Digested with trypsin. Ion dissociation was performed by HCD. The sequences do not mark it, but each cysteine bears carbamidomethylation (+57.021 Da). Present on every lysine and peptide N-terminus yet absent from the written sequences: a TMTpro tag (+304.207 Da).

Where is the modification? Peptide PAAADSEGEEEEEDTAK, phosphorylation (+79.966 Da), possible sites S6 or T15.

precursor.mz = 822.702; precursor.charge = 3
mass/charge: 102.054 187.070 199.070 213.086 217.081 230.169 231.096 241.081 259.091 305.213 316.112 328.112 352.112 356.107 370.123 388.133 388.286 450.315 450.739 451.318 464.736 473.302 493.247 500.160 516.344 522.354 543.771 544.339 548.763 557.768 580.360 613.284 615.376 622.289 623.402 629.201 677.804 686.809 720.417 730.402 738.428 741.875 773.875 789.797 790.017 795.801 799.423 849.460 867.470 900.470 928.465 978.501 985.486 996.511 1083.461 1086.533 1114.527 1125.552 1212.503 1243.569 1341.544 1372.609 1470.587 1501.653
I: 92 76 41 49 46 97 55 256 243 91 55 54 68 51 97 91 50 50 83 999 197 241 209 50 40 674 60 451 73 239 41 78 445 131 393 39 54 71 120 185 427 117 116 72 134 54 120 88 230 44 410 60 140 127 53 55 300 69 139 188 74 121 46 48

Answer: S6 (PAAADS(ph)EGEEEEEDTAK). Modification at S6 explains y3 at 623.402, y4 at 738.428 and y5 at 867.470; modification at T15 does not.

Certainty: 99%
What each peak is:
ion	m/z
immonium E	102.054
internal AD	187.070
internal DT-H2O	199.070
internal DT	217.081
internal EE-CO	231.096
internal EE-H2O	241.081
internal EE	259.091
intact tag	305.213
internal EGE	316.112
internal EEE-H2O	370.123
internal EEE	388.133
y1	451.318
b2	473.302
a3	516.344
y2	522.354
b3	544.339
b4	615.376
y3	623.402
y4-H2O	720.417
b5	730.402
y4	738.428
b6-H3PO4	799.423
y5-H2O	849.460
y5	867.470
b7-H3PO4	928.465
y6-H2O	978.501
b8-H3PO4	985.486
y6	996.511
b8	1083.461
b9-H3PO4	1114.527
y7	1125.552
b9	1212.503
b10-H3PO4	1243.569
b10	1341.544
b11-H3PO4	1372.609
b11	1470.587
b12-H3PO4	1501.653